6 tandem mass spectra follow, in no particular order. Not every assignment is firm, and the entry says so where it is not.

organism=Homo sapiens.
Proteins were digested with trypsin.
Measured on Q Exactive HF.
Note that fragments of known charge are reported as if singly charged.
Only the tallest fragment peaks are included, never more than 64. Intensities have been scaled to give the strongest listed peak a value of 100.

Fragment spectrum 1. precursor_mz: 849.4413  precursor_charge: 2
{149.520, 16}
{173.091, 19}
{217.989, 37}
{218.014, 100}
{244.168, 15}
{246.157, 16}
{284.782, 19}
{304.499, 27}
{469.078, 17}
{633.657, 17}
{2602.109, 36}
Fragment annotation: 244.17 y2+ +PK, 173.09 b2+ +TA
Proposed sequence: TAVHAGNINFKWDPK
Confidence: about even, 60%

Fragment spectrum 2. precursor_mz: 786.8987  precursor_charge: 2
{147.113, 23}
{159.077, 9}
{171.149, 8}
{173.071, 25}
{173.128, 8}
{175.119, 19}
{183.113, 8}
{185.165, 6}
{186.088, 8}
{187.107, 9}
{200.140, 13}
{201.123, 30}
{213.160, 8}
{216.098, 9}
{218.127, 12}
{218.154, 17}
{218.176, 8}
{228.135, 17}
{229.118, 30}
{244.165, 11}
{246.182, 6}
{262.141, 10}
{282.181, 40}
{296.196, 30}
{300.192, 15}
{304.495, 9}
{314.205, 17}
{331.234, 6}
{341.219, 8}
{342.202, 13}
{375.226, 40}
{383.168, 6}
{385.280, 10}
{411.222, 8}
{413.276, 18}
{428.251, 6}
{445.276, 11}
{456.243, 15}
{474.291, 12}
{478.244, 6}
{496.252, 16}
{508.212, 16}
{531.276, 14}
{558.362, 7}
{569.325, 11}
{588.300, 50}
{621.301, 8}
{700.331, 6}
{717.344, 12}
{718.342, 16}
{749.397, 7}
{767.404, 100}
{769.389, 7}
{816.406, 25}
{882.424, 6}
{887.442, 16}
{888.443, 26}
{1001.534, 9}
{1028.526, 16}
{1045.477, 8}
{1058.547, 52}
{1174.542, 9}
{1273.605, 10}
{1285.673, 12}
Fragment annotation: 147.11 y1+ +K, 375.23 y3+ +DL, 767.40 y7+, 882.42 y8+ +D, 1174.54 y10+ +EY, 1273.61 y11+ +V, 201.12 b2+ +LS, 300.19 b3+ +V, 749.40 y7-H2O+, 183.11 b2-H2O+, 282.18 b3-H2O+, 173.13 a2+, 508.21 PGTHD internal, 621.30 PGTHDL internal
Proposed sequence: LSVVEYDPGTHDLK
Confidence: almost certain, 98%

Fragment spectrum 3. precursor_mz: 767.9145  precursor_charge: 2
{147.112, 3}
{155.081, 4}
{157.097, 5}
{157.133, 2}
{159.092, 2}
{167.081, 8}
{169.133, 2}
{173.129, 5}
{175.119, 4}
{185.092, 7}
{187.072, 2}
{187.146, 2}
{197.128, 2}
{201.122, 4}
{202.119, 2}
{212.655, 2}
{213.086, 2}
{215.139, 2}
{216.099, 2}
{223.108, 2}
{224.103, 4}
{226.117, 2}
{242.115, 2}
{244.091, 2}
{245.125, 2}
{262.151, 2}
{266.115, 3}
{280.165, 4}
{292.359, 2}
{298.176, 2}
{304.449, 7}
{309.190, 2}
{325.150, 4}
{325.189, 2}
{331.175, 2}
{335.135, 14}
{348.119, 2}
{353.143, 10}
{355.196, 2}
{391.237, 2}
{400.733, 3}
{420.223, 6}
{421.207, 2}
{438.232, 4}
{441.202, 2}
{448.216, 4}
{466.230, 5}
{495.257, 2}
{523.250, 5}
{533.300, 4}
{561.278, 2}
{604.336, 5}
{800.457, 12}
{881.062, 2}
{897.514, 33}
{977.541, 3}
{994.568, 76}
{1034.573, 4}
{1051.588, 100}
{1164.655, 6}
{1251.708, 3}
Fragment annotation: 175.12 y1+ +R, 262.15 y2+ +S, 533.30 y5+ +SAL, 604.34 y6+ +A, 800.46 y8+ +PV, 400.73 y8++, 897.51 y9+ +P, 994.57 y10+ +P, 1051.59 y11+ +G, 1164.66 y12+ +L, 1251.71 y13+ +S, 187.07 b2+ +EG, 245.13 y2-NH3+, 977.54 y10-NH3+, 1034.57 y11-NH3+, 266.12 b3-H2O+, 353.14 b4-H2O+, 466.23 b5-H2O+, 523.25 b6-H2O+, 155.08 GP internal, 157.10 PS-CO internal, 167.08 PS-H2O internal, 169.13 PV-CO internal, 173.13 SL-CO internal, 185.09 PS internal, 197.13 PV internal, 201.12 SL internal, 224.10 GPS-H2O internal, 242.12 GPS internal, 280.17 PSL-H2O internal, 298.18 PSL internal, 355.20 GPSL internal, 391.24 PPPV internal
Proposed sequence: EGPSLGPPPVASALSR
Confidence: almost certain, 99%

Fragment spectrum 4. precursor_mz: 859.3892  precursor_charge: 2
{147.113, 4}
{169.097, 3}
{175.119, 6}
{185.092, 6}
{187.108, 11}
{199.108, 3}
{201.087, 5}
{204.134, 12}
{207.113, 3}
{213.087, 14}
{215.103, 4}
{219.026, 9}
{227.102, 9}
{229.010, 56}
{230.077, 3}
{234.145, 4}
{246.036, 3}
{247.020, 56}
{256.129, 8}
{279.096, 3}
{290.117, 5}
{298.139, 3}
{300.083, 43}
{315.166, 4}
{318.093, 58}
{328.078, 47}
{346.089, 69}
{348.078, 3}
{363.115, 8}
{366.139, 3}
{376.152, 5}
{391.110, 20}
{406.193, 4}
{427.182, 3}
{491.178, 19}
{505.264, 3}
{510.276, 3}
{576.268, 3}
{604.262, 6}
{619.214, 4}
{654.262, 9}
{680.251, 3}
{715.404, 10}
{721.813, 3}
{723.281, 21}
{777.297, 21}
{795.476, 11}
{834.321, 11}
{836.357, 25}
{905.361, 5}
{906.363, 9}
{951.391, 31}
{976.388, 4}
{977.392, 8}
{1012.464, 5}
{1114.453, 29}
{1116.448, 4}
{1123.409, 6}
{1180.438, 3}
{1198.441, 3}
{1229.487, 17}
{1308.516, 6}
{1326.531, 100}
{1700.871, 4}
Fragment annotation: 147.11 y1+ +K, 234.15 y2+ +S, 406.19 y4+ +GD, 505.26 y5+ +V, 215.10 b2+ +DV, 187.11 a2+
Proposed sequence: DVNDYVSYAWVGDSK
Confidence: highly likely, 90%

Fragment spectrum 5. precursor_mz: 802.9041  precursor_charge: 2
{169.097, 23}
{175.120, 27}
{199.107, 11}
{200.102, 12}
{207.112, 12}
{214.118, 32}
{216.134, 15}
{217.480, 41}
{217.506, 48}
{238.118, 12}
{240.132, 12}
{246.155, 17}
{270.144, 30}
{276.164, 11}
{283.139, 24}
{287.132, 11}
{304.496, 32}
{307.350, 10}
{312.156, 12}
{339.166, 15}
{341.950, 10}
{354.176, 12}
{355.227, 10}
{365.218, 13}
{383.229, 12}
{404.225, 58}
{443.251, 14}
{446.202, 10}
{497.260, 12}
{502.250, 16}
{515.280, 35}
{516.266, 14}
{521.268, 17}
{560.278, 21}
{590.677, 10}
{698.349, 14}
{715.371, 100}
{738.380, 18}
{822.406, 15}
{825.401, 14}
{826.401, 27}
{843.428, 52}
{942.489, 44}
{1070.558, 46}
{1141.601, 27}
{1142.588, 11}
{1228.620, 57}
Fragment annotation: 175.12 y1+ +R, 276.16 y2+ +T, 404.23 y4+ +GA, 715.37 y7+ +PVD, 843.43 y8+ +Q, 942.49 y9+ +V, 1070.56 y10+ +Q, 1141.60 y11+ +A, 1228.62 y12+ +S, 214.12 b3+ +AAA, 698.35 y7-NH3+, 826.40 y8-NH3+, 446.20 b5-H2O+, 200.10 AQ internal, 287.13 SAQ internal, 312.16 PVD internal
Proposed sequence: AAAYSAQVQPVDGATR
Confidence: almost certain, 99%

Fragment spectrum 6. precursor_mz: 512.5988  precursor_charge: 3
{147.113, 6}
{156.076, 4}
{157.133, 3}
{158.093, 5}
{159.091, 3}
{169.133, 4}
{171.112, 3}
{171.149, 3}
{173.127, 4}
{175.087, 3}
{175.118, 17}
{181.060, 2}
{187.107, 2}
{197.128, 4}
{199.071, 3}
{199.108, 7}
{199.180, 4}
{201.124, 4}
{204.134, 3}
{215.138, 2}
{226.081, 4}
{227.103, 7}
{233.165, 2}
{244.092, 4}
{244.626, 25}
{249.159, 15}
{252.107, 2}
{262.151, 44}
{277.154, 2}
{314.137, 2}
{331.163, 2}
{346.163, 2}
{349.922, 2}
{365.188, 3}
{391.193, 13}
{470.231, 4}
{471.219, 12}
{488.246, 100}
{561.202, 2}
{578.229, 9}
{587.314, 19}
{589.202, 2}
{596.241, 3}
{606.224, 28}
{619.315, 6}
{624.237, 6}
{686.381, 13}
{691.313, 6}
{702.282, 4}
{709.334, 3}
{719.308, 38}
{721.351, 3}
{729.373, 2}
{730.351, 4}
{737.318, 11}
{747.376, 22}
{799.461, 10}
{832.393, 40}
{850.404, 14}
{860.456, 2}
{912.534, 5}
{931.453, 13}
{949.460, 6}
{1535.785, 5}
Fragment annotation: 175.12 y1+ +R, 262.15 y2+ +S, 391.19 y3+ +E, 488.25 y4+ +P, 244.63 y4++, 587.31 y5+ +V, 686.38 y6+ +V, 799.46 y7+ +L, 244.09 b2+ +EN, 624.24 b5+ +ENH, 737.32 b6+ +L, 850.40 b7+ +L, 158.09 y1-NH3+, 470.23 y4-H2O+, 471.22 y4-NH3+, 226.08 b2-H2O+, 606.22 b5-H2O+, 719.31 b6-H2O+, 832.39 b7-H2O+, 931.45 b8-H2O+, 596.24 a5+, 1535.79 p+, 169.13 VP-CO internal, 197.13 VP internal, 199.11 PE-CO internal, 227.10 PE internal, 252.11 NH internal, 314.14 PES internal
Proposed sequence: ENENHLLVVPESR
Confidence: almost certain, 99%